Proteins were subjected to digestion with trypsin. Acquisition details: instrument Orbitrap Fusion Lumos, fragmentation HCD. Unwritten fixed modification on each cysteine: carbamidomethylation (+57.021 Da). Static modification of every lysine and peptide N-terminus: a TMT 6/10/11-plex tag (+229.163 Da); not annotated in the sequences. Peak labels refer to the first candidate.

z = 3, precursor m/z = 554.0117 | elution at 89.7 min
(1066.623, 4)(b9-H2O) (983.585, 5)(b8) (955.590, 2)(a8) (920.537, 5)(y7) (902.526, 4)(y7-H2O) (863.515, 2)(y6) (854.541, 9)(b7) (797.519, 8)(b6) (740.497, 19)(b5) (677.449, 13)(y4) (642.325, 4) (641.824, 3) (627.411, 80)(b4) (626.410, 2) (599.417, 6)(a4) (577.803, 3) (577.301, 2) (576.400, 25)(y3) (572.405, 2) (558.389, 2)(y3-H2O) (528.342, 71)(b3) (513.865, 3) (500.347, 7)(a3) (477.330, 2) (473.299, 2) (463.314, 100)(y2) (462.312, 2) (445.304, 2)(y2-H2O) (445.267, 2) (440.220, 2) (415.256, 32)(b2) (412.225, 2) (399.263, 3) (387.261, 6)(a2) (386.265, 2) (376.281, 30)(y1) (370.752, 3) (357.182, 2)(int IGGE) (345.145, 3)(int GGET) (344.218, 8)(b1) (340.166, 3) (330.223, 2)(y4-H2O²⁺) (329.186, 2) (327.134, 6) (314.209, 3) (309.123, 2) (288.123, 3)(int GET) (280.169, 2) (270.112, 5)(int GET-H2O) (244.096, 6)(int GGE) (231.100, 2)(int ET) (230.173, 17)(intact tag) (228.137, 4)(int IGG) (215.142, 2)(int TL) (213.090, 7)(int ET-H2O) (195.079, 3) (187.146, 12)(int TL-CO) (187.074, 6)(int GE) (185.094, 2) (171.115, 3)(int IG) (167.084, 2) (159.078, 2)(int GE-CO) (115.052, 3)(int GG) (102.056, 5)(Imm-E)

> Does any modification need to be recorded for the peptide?
Modifications to report: none.

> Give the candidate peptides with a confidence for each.
  NALVIGGETLSK (prob. 99%)